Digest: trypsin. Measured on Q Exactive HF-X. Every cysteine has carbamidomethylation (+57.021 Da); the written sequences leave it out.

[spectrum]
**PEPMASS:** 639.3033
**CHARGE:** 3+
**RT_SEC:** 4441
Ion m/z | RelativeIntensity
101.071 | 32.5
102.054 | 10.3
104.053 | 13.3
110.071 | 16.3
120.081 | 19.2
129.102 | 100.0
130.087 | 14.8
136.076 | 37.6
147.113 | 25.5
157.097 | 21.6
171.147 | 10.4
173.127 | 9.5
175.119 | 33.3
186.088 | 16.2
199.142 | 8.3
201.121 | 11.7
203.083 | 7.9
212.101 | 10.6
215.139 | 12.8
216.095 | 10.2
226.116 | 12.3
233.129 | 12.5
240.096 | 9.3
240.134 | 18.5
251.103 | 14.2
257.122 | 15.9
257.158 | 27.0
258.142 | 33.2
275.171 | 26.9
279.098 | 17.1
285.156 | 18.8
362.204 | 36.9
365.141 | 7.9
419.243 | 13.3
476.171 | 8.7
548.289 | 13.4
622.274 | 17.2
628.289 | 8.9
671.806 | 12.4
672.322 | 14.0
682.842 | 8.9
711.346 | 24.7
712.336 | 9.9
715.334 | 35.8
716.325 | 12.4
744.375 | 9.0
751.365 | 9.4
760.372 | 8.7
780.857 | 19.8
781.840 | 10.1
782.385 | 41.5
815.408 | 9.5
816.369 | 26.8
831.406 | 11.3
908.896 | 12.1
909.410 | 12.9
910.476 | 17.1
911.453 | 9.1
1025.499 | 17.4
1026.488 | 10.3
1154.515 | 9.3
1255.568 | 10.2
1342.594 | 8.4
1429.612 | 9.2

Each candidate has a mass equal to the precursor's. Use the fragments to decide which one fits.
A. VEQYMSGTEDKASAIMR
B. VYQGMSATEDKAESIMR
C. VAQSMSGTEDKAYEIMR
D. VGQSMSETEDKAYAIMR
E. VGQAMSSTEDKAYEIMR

Select E (VGQAMSSTEDKAYEIMR).

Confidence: 0.99
Peak labels: Imm-Q 101.071; Imm-E 102.054; Imm-M 104.053; a2 129.102; Imm-Y 136.076; b2 157.097; y1 175.119; int GQ 186.088; int AM 203.083; int GQA 257.122; a3 257.158; b3 285.156; y3 419.243; y4 548.289; y11²⁺ 671.806; y5 711.346; y12²⁺ 715.334; y13²⁺ 780.857; y6 782.385; y14²⁺ 816.369; y16²⁺ 908.896; y7 910.476; y8 1025.499